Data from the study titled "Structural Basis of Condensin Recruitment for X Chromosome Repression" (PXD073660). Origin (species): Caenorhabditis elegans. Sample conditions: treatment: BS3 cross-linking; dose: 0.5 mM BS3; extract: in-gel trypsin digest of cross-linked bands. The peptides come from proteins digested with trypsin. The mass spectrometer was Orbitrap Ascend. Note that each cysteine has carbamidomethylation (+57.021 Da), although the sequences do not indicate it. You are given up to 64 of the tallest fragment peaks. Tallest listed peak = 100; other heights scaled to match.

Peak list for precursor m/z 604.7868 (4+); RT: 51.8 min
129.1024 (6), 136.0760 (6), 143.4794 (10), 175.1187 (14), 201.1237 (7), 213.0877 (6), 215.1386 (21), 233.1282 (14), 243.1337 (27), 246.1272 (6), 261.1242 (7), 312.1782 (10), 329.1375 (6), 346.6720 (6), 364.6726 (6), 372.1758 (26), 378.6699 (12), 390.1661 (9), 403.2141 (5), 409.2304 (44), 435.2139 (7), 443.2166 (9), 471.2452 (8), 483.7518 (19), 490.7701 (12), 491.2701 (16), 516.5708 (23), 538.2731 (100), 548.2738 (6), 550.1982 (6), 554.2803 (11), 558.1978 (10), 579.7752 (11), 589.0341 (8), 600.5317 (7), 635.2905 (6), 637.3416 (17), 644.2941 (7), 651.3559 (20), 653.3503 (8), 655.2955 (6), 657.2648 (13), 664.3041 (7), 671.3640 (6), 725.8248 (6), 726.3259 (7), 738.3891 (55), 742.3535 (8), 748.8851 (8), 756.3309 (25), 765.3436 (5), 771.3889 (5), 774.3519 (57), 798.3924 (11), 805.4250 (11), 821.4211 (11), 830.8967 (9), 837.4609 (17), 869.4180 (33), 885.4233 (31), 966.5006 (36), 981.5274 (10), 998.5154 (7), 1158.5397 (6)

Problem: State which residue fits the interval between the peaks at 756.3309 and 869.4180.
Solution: Taking the difference yields 113.0871, in agreement with leucine or isoleucine (L/I), residue mass 113.0841.

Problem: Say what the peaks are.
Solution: 175.1187 = y1 +R, 312.1782 = y2 +H, 409.2304 = y3 +P, 538.2731 = y4 +E, 651.3559 = y5 +I, 798.3924 = y6 +M[+15.9949], 885.4233 = y7 +S, 443.2166 = y7++, 998.5154 = y8 +I, 1158.5397 = y9 +C, 579.7752 = y9++, 644.2941 = y10++ +E, 725.8248 = y11++ +Y, 774.3519 = y12++ +P, 516.5708 = y12+++, 830.8967 = y13++ +L, 558.1978 = b5, 657.2648 = b6 +V, 329.1375 = b6++, 756.3309 = b7 +V, 378.6699 = b7++, 869.4180 = b8 +L, 435.2139 = b8++, 261.1242 = y4-NH3++, 821.4211 = y7-CH4SO, 635.2905 = y10-H2O++, 742.3535 = y12-CH4SO++, 765.3436 = y12-H2O++, 805.4250 = b8-CH4SO, 600.5317 = parent-NH3++++, 201.1237 = int IS, 215.1386 = int IE-CO, 243.1337 = int IE, 390.1661 = int PYE, 550.1982 = int PYEC, 136.0760 = Y immonium, 726.3259 = y11++ M+1

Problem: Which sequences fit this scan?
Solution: M[+15.9949]TDGHVVLPYECISM[+15.9949]IEPHR [90%]

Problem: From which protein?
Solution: Chromosome condensation protein dpy-27 (dpy-27, P48996), residues 1083 to 1102.

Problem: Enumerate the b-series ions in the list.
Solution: b5, b6, b7 and b8.